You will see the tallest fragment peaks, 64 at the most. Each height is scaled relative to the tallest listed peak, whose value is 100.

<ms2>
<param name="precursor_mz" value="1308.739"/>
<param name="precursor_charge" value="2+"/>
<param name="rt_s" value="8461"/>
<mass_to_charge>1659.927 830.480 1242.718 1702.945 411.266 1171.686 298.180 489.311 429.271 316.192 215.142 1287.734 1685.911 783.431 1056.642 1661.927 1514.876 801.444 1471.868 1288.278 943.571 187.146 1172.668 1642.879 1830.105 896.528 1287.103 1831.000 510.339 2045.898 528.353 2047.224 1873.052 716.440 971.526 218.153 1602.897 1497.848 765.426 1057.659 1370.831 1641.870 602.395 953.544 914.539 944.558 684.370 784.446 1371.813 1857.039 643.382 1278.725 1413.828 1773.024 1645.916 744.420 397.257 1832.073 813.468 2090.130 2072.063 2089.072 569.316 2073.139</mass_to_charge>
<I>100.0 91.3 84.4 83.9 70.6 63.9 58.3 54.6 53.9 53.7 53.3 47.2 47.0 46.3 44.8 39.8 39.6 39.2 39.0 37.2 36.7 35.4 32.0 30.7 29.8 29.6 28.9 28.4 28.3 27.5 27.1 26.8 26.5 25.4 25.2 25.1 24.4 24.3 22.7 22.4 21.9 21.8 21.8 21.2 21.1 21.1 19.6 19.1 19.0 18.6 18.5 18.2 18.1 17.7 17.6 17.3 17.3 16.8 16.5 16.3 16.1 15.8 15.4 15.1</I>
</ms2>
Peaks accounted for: y(2)+ +AK = 218.153, y(5)+ +GTI = 489.311, y(6)+ +L = 602.395, y(7)+ +N = 716.440, y(8)+ +N = 830.480, y(9)+ +I = 943.571, y(10)+ +L = 1056.642, y(11)+ +D = 1171.686, y(12)+ +A = 1242.718, y(13)+ +K(+43.01) = 1413.828, y(14)+ +T = 1514.876, y(15)+ +M = 1645.916, y(16)+ +G = 1702.945, y(18)+ +GI = 1873.052, b(2)+ +TL = 215.142, b(3)+ +T = 316.192, b(4)+ +I = 429.271, b(5)+ +V = 528.353, b(6)+ +D = 643.382, b(7)+ +T = 744.420, b(8)+ +G = 801.444, b(9)+ +I = 914.539, y(8)-NH3+ = 813.468, y(14)-NH3+ = 1497.848, y(16)-NH3+ = 1685.911, y(20)-NH3+ = 2072.063, b(3)-H2O+ = 298.180, b(4)-H2O+ = 411.266, b(5)-H2O+ = 510.339, b(8)-H2O+ = 783.431, b(9)-H2O+ = 896.528, b(10)-H2O+ = 953.544, a(2)+ = 187.146
Candidate: TLTIVDTGIGMTK(+43.01)ADLINNLGTIAK
Confidence in the match: 45%
Next best: TLTLVDTGIGMTK(+43.01)ADLINNLGTIAK (confidence 45%)

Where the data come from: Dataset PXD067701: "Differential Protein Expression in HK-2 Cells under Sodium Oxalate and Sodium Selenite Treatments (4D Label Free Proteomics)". The sample derives from Homo sapiens. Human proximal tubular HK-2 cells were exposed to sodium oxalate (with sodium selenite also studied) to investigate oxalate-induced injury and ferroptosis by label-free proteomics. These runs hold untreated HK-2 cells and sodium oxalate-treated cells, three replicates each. The sample: strain: HK-2; material: cells. The protease here was trypsin. Fragmentation: HCD; instrument: Q Exactive.